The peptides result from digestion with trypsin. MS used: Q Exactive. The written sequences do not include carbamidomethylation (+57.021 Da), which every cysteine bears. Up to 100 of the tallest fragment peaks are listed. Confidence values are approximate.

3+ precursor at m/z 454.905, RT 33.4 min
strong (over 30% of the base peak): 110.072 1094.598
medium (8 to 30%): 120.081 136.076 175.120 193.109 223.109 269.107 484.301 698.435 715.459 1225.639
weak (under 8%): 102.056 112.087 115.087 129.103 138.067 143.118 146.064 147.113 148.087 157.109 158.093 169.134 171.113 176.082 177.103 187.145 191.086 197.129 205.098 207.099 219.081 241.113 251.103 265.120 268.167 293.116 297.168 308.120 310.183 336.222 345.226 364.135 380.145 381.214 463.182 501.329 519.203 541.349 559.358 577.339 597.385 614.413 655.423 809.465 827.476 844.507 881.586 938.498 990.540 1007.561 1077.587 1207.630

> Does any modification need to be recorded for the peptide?
The answer is no.

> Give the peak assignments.
y1 (175.120), y4 (501.329), y5 (614.413), y6 (715.459), y7 (844.507), y8 (1007.561), y9 (1094.598), y10 (1225.639), b2 (269.107), b4 (519.203), y1-18 (157.109), y1-17 (158.093), y4-17 (484.301), y5-17 (597.385), y6-17 (698.435), y7-17 (827.476), y8-17 (990.540), y10-18 (1207.630), b4-18^2 (251.103), a2 (241.113), LG-28 internal (143.118), LG internal (171.113), MS-28 internal (191.086), MS internal (219.081), YE-28 internal (265.120), YE internal (293.116), SYE internal (380.145), imm E (102.056), imm H (110.072), imm R-17 (112.087), imm Y (136.076)

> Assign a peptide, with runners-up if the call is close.
HMSYETLGLRR, 0.99